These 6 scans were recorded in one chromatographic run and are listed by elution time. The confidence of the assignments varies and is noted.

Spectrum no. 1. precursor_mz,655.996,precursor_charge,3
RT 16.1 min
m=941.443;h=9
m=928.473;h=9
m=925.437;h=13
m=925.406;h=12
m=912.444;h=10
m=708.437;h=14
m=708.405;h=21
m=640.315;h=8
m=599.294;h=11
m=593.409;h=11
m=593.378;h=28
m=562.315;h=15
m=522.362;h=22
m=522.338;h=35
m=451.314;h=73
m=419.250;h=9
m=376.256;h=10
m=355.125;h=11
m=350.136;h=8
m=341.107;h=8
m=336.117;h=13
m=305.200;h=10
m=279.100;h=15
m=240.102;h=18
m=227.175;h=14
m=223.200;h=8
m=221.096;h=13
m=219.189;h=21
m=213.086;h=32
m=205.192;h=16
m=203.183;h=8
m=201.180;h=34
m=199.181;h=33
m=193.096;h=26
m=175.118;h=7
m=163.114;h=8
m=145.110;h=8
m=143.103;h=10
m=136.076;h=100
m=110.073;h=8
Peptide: LLEQDNPDLGYDAAK(+304.21)
Assignment confidence: 80%
Matched peaks:
y1 451.314
y2 522.362
y4 708.405
b2 227.175
b5 599.294
b8 925.437
a2 199.181
int. GYD 336.117
int. YDA 350.136
imm. Y 136.076

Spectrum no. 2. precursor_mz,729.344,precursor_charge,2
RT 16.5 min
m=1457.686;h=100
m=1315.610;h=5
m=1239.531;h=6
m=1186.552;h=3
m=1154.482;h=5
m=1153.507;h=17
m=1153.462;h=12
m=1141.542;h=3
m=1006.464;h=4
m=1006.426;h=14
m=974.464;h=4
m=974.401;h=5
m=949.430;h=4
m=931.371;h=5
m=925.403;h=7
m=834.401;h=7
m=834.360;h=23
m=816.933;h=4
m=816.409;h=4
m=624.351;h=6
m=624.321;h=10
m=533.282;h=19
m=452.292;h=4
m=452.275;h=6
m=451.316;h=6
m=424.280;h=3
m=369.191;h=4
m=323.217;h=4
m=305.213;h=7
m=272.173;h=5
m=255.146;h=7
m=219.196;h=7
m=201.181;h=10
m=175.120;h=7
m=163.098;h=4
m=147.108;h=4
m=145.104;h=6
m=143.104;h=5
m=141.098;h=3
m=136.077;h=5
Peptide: (+304.21)-FGN(+0.98)GEDFNPR
Assignment confidence: 98%
Theoretical neutral mass: 1456.6890 Da
Cleavages seen: 5 of 9
Order taken from the database: G2-N3, G4-D6, F7-N8
Matched peaks:
y1 175.120
y2 272.173
y4 533.282
y7 834.360
y9 1006.426
b1 452.275
b3 624.321
b6 925.403
b8 1186.552
y2-NH3 255.146
y3-NH3 369.191
a1 424.280
p 1457.686
intact tag 305.213

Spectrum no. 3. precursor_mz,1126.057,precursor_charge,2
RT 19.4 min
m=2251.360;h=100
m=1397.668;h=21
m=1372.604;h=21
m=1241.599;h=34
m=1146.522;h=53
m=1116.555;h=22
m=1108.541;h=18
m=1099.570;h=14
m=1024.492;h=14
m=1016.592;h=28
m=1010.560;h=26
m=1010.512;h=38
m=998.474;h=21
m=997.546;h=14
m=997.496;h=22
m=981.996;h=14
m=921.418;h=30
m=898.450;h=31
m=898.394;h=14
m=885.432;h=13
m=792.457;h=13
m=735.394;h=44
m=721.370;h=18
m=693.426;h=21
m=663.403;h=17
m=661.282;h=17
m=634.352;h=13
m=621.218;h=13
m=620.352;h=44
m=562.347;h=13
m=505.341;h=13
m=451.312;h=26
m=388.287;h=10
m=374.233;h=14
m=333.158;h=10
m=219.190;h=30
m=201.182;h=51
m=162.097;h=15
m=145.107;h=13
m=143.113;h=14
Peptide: (+304.21)-SLDDYVENMGENQK(+304.21) via the M+1 peak
Assignment confidence: 50%
Close rivals: (+304.21)-SLDDYVEN(+0.98)MGENQK(+304.21) (prob. 50%)
Either deamidation, or the instrument picked a heavier isotope.
Matched peaks under the best match:
y1 451.312
y3 693.426
y6 1010.512
b3 620.352
b4 735.394
b5 898.450
b6 997.496
y2-NH3 562.347
y13-NH3^2 921.418
b7-H2O 1108.541
p-H2O^2 1116.555

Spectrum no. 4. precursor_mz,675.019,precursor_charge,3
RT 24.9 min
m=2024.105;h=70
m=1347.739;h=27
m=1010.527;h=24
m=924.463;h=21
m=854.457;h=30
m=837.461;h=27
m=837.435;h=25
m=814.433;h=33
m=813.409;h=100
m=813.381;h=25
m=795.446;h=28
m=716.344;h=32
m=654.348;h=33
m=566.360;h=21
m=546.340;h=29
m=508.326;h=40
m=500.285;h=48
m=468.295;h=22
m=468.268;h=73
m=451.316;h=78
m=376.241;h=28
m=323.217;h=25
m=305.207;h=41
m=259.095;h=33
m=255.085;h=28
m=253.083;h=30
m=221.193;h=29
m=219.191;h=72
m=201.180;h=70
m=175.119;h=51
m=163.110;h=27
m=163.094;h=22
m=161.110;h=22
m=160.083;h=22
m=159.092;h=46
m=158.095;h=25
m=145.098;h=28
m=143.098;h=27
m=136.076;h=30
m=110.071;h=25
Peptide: (+304.21)-YWLSVGAQPSEPVER via the M+1 peak
Assignment confidence: 90%
Close rivals: (+304.21)-YWLSVGAQ(+0.98)PSEPVER (prob. 5%)
Either deamidation, or the instrument picked a heavier isotope.
Theoretical neutral mass: 2021.0525 Da
Cleavages seen: 7 of 14
Order taken from the database: L3-S4, V5-Q8, S10-E11, P12-E14
Matched peaks under the best match:
y1 175.119
y4 500.285
y6 716.344
y7 813.409
b1 468.268
b2 654.348
b4 854.457
y1-NH3 158.095
imm. Y 136.076
imm. W 159.092
intact tag 305.207

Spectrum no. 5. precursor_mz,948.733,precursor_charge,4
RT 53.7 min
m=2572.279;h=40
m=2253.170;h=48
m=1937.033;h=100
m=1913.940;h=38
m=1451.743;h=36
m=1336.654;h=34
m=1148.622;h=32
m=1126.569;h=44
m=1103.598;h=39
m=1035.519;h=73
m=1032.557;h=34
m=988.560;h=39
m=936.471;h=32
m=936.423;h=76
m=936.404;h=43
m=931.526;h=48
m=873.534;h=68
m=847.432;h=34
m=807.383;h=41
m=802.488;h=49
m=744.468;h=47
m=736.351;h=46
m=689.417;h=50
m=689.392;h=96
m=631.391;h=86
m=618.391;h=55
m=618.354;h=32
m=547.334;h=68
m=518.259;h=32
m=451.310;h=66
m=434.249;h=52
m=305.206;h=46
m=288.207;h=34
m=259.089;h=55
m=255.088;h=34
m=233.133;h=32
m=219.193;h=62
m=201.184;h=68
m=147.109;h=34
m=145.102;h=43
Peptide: (+304.21)-ELAALETWNN(+0.98)GK(+304.21)PYEQSFNDELPLFVR via the M+2 peak
Assignment confidence: 55%
Close rivals: (+304.21)-ELAALETWN(+0.98)NGK(+304.21)PYEQSFNDELPLFVR via the M+2 peak (prob. 15%); (+304.21)-ELAALETWNNGK(+304.21)PYEQSFNDELPLFVR via the M+3 peak (prob. 10%)
Either deamidation, or the instrument picked a heavier isotope.
Matched peaks under the best match:
y5 631.391
y6 744.468
y7 873.534
y8 988.560
y11 1336.654
y19 2572.279
b1 434.249
b2 547.334
b4 689.417
b5 802.488
b6 931.526
b12 1937.033

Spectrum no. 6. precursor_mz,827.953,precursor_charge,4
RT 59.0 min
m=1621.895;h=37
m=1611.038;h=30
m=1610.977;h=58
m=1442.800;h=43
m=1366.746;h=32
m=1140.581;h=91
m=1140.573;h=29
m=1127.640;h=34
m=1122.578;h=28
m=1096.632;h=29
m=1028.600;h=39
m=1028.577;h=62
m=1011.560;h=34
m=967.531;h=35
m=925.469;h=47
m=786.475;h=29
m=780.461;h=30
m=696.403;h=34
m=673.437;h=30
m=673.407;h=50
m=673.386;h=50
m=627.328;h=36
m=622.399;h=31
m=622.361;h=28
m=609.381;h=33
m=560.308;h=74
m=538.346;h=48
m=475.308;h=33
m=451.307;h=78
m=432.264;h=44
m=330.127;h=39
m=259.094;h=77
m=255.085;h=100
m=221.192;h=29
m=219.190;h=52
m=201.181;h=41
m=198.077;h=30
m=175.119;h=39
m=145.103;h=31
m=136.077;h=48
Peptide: (+304.21)-GLFTSDSQLLVNSVTNSLVNQLLQGSLR via the M+1 peak
Assignment confidence: 40%
Close rivals: (+304.21)-GLFTSDSQLLVNSVTN(+0.98)SLVNQLLQGSLR (prob. 35%); (+304.21)-GLFTSDSQLLVN(+0.98)SVTNSLVNQLLQGSLR (prob. 15%)
Either deamidation, or the instrument picked a heavier isotope.
Matched peaks under the best match:
y1 175.119
y4 432.264
y5 560.308
y6 673.407
y7 786.475
y9 1028.577
y10 1127.640
b3 622.399
b8 1140.581
b10 1366.746
y9-NH3 1011.560
b8-H2O 1122.578

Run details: Species: Arachis hypogaea. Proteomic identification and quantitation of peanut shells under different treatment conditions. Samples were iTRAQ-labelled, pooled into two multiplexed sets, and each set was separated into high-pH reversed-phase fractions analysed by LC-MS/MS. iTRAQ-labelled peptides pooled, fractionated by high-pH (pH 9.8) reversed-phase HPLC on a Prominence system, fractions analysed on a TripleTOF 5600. Conditions of this sample: run type: fraction series; material: shell; extract: high-pH reversed-phase peptide fraction; itraq channels: mixed treatment conditions. The protease used was trypsin. Instrument of acquisition: TripleTOF 5600.